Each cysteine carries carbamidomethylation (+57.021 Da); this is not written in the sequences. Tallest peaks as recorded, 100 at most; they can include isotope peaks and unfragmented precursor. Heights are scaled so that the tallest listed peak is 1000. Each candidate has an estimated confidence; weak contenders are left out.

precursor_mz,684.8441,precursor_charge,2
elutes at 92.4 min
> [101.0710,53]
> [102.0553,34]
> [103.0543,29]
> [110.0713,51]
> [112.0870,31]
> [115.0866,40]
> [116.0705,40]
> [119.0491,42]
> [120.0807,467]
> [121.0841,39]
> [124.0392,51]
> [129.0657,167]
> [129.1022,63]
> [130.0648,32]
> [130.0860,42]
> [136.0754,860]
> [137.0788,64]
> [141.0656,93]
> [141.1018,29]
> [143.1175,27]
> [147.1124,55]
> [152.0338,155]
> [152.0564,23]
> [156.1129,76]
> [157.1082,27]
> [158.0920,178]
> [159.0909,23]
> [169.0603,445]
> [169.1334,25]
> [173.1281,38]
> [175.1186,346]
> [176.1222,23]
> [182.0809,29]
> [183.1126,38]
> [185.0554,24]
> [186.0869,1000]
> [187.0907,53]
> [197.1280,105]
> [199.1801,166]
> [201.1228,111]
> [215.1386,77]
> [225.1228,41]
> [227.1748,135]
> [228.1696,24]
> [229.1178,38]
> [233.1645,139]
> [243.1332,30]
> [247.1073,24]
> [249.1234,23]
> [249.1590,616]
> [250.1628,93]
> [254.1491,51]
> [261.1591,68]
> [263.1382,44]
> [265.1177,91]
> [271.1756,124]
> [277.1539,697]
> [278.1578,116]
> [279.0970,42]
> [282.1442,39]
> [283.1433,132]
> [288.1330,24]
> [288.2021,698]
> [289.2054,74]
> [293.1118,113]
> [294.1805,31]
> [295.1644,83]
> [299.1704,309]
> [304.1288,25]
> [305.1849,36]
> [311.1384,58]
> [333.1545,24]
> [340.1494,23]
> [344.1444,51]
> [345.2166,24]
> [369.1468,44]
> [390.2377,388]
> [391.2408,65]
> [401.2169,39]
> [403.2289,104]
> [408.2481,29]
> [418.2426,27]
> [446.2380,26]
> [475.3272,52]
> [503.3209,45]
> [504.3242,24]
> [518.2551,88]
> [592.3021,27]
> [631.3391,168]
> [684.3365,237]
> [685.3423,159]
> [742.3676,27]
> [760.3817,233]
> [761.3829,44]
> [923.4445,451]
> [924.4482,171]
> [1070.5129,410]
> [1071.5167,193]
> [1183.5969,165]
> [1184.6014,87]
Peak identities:
| m/z | ion |
|---|---|
| 175.1186 | y1 |
| 288.2021 | y2 |
| 403.2289 | y3 |
| 518.2551 | y4 |
| 631.3391 | y5 |
| 760.3817 | y6 |
| 923.4445 | y7 |
| 1070.5129 | y8 |
| 1183.5969 | y9 |
| 592.3021 | y9(2+) |
| 186.0869 | b2 |
| 299.1704 | b3 |
| 446.2380 | b4 |
| 157.1082 | y1-H2O |
| 742.3676 | y6-H2O |
| 169.0603 | b2-NH3 |
| 282.1442 | b3-NH3 |
| 158.0920 | a2 |
| 271.1756 | a3 |
| 418.2426 | a4 |
| 201.1228 | internal-LD-CO |
| 215.1386 | internal-EL-CO |
| 225.1228 | internal-EL-H2O |
| 229.1178 | internal-LD |
| 233.1645 | internal-LF-CO |
| 243.1332 | internal-EL |
| 261.1591 | internal-LF |
| 265.1177 | internal-YE-CO |
| 283.1433 | internal-FY-CO |
| 293.1118 | internal-YE |
| 311.1384 | internal-FY |
| 344.1444 | internal-LDD |
| 101.0710 | immonium Q |
| 102.0553 | immonium E |
| 112.0870 | immonium R-NH3 |
| 120.0807 | immonium F |
| 136.0754 | immonium Y |
| 121.0841 | immonium F M+1 |
| 137.0788 | immonium Y M+1 |
| 176.1222 | y1 M+1 |
| 187.0907 | b2 M+1 |
| 289.2054 | y2 M+1 |
| 761.3829 | y6 M+1 |
| 924.4482 | y7 M+1 |
| 1071.5167 | y8 M+1 |
| 1184.6014 | y9 M+1 |
Best hit: GQLFYELDDLR, 99%
PTMs: none
Theoretical neutral mass: 1367.6721 Da
Precursor mass error: +1.1 ppm
Explained intensity: 63%
Backbone bonds with an ion: 9 of 10
Protein match: Bm7074 (Bm7074, A0A0H5S9T2)
Protein positions: 228-238
Protein's organism: Brugia malayi
Neutral mass: 1367.674 Da
Residues whose order the peaks leave open: G1-Q2

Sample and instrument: The sample comes from Brugia malayi. Conditions of this sample: material: microfilariae; time: microfilariae; treatment: PNGase F deglycosylation in 18O water; extract: total tryptic peptides (no enrichment). Proteolytic enzyme: trypsin. Mass spectrometer: Q Exactive. Fragmentation method: HCD.